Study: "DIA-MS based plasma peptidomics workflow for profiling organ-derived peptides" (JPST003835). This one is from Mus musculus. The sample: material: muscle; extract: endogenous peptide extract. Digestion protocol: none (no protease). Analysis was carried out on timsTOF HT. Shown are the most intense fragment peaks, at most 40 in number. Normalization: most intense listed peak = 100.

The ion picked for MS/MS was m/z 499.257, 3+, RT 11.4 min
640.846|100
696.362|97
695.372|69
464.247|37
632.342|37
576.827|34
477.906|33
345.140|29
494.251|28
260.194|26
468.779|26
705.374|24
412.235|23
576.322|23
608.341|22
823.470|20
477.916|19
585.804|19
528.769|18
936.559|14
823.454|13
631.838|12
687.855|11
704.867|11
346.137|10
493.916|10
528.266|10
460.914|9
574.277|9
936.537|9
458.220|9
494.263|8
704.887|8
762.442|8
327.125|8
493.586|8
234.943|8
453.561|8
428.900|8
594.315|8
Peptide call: SQESQIKSYGQLK
Certainty: 0.90
Chemical formula: C64H106N18O23; Calculated mass: 1494.7678 Da; Share of listed intensity explained: 61%; Measured neutral mass: 1494.749 Da; Residues whose order the peaks leave open: S4-Q5, Y9-Q11, L12-K13
Ion assignments:
260.194,y2
327.125,b3-H2O
345.140,b3
412.235,y7++
468.779,y8++
493.586,precursor-NH3+++
493.916,precursor-NH3+++ isotope
576.322,y10++
608.341,y5
631.838,y11-H2O++
632.342,y11-NH3++
640.846,y11++
695.372,y6
696.362,y12-NH3++
704.867,y12++
823.470,y7
936.559,y8